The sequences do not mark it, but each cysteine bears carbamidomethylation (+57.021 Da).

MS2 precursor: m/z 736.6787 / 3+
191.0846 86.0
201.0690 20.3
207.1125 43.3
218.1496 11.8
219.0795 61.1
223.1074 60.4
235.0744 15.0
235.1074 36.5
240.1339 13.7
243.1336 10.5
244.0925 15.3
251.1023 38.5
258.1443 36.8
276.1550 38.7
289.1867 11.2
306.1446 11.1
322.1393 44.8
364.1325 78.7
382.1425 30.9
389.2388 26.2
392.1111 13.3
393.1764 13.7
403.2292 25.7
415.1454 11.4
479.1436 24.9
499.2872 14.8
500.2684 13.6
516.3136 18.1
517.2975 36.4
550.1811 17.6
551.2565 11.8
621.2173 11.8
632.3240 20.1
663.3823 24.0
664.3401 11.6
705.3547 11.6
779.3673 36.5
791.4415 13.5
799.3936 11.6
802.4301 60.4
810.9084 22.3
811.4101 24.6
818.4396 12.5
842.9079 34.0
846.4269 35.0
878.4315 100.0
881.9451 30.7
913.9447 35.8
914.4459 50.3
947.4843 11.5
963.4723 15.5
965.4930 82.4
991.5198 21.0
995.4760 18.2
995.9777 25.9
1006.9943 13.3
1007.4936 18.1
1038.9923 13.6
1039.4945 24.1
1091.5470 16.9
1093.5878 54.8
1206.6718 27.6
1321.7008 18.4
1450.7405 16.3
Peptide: MSYAASM(+15.99)EDIKYGLDQLEK
ID confidence: very strong
Not ruled out: none found
Mods: oxidation on M7
Chemical formula: C95H150N22O34S2
Calculated monoisotopic mass: 2207.0126 Da
Bonds covered: 16 of 18
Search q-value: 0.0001
Residues the ladder does not order: G13-L14, E18-K19
Identified fragments: y(2) 276.1550; y(3) 389.2388; y(4) 517.2975; y(5) 632.3240; y(7) 802.4301; y(8) 965.4930; y(9) 1093.5878; y(10) 1206.6718; y(11) 1321.7008; y(12) 1450.7405; y(13)++ 799.3936; y(14)++ 842.9079; y(15)++ 878.4315; y(16)++ 913.9447; y(17)++ 995.4760; y(18)++ 1038.9923; b(2) 219.0795; b(3) 382.1425; y(2)-H2O 258.1443; y(4)-H2O 499.2872; y(4)-NH3 500.2684; y(8)-H2O 947.4843; y(14)-CH4SO++ 810.9084; y(15)-CH4SO++ 846.4269; y(16)-CH4SO++ 881.9451; y(17)-CH4SO++ 963.4723; y(18)-CH4SO++ 1006.9943; b(2)-H2O 201.0690; b(3)-H2O 364.1325; a(2) 191.0846; internal-YA-CO 207.1125; internal-SY-CO 223.1074; internal-SM(+15.99) 235.0744; internal-YA 235.1074; internal-LE 243.1336; internal-DQ 244.0925; internal-SY 251.1023; internal-YAA 306.1446; internal-SYA 322.1393; internal-M(+15.99)ED 392.1111; internal-SYAA 393.1764; internal-SM(+15.99)ED 479.1436; y(14)-CH4SO++ isotope 811.4101; y(16)++ isotope 914.4459; y(17)++ isotope 995.9777; y(18)-CH4SO++ isotope 1007.4936; y(18)++ isotope 1039.4945

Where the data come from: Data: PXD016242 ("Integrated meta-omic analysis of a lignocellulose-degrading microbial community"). Conditions of this sample: organism: SEM1b microbial consortium (Ruminiclostridium thermocellum, Coprothermobacter proteolyticus, Methanothermobacter thermautotrophicus and others); material: cells from culture; medium: spruce cellulose medium; time: 13 h. Digestion was done with trypsin. Instrument = Q Exactive; fragmentation = HCD.